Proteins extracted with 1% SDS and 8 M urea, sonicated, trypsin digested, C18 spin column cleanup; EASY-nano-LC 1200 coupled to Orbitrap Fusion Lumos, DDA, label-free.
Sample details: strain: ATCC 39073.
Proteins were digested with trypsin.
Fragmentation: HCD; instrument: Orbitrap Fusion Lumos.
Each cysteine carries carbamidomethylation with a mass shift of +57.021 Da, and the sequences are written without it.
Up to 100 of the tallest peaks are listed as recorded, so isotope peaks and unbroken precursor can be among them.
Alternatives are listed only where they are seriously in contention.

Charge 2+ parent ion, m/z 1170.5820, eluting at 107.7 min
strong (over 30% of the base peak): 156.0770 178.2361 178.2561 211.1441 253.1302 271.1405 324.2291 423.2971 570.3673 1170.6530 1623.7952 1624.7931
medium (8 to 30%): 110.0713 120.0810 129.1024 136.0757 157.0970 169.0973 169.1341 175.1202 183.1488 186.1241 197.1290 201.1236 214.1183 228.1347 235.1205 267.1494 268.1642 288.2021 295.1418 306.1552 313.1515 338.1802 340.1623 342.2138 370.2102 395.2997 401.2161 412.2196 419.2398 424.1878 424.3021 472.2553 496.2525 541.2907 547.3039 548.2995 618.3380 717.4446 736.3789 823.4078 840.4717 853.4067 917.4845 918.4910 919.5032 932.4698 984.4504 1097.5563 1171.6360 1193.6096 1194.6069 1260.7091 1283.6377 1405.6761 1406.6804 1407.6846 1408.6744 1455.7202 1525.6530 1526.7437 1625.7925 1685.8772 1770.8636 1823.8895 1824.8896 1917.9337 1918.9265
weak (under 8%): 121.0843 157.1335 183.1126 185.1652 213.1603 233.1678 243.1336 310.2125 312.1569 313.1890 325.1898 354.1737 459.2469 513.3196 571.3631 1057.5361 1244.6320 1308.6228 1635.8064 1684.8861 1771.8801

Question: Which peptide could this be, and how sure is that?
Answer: GVNVFPSQVESVLMEIDGVSPH
ID confidence: very strong
Not ruled out: none in contention

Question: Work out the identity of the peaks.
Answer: 110.0713 -> immonium H, 120.0810 -> immonium F, 121.0843 -> immonium F isotope, 129.1024 -> a2, 156.0770 -> y1, 157.0970 -> b2, 235.1205 -> y2-H2O, 253.1302 -> y2, 271.1405 -> b3, 340.1623 -> y3, 342.2138 -> a4, 370.2102 -> b4, 496.2525 -> y5, 853.4067 -> y8, 984.4504 -> y9, 1057.5361 -> b10, 1283.6377 -> y12, 1823.8895 -> y17, 1824.8896 -> y17 isotope

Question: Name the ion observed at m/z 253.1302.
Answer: m/z 253.1302 is identified as y2, representing the last 2 residues (PH), charge 1+.